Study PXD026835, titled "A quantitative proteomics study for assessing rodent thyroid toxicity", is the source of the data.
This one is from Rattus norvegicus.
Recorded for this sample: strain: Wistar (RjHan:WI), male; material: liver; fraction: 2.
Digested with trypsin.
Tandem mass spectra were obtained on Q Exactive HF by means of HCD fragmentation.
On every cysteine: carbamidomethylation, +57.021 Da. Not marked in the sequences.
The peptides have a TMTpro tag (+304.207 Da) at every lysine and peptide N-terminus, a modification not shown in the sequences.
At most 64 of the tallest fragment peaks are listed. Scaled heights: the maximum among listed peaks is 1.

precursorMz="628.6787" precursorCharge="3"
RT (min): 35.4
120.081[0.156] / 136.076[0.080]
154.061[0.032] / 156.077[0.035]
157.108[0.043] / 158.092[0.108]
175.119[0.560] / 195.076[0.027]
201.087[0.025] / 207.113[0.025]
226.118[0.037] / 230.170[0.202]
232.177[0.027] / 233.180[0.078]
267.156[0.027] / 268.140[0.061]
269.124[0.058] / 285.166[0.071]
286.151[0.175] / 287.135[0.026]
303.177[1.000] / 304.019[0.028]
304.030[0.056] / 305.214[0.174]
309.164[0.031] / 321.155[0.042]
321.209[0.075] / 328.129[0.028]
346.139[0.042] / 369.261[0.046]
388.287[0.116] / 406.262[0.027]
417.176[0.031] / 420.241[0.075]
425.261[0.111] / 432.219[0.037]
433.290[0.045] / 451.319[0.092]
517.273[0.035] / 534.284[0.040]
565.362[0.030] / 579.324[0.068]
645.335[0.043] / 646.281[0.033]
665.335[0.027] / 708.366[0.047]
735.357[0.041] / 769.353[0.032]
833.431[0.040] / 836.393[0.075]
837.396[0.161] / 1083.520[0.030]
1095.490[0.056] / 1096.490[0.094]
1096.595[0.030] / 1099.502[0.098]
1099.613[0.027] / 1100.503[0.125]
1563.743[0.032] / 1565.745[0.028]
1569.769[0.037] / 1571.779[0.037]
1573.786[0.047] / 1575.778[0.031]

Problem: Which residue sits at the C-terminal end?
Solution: Arginine (R)

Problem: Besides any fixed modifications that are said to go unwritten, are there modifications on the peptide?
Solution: No, nothing to report.

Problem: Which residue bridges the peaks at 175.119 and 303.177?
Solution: Difference 128.058, in line with glutamine (Q) (residue mass 128.059).

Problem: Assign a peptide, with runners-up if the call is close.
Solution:
  KQVNCEVDQR	0.99

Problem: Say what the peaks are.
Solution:
ion	m/z
y1-H2O	157.108
y1-NH3	158.092
y1	175.119
y2-H2O	285.166
y2-NH3	286.151
y2	303.177
whole tag	305.214
b1++	369.261
b2++	433.290
y4	517.273

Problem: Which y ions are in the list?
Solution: y1, y2 and y4.